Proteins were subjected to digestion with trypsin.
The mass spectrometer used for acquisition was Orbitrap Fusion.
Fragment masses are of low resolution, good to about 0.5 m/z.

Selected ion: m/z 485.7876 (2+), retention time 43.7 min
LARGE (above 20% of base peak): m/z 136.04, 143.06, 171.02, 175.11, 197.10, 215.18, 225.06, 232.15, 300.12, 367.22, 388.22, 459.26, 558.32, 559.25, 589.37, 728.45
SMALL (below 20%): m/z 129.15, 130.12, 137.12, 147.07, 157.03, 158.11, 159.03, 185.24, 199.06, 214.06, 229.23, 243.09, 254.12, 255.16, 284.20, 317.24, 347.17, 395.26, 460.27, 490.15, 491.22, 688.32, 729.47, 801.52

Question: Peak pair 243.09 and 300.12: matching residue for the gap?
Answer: Gap of 57.03 observed, consistent with residue mass 57.02 for glycine (G).

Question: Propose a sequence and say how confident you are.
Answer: ELGIVAAAAR (confidence 99%)

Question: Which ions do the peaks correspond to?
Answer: 175.11 = y1 | 317.24 = y3 | 388.22 = y4 | 459.26 = y5 | 558.32 = y6 | 728.45 = y8 | 243.09 = b2 | 300.12 = b3 | 157.03 = y1-H2O | 229.23 = y2-NH3 | 225.06 = b2-H2O | 395.26 = b4-H2O | 215.18 = a2 | 460.27 = y5+i | 559.25 = y6+i | 729.47 = y8+i

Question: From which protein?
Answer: Phosphoenolpyruvate carboxylase (ppc, A0QWX4), residues 486 to 495.

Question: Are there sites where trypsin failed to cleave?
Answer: The peptide contains none.

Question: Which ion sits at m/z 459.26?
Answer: m/z 459.26: y5, the last 5 residues (AAAAR), charge 1+.

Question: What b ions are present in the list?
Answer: b2 and b3.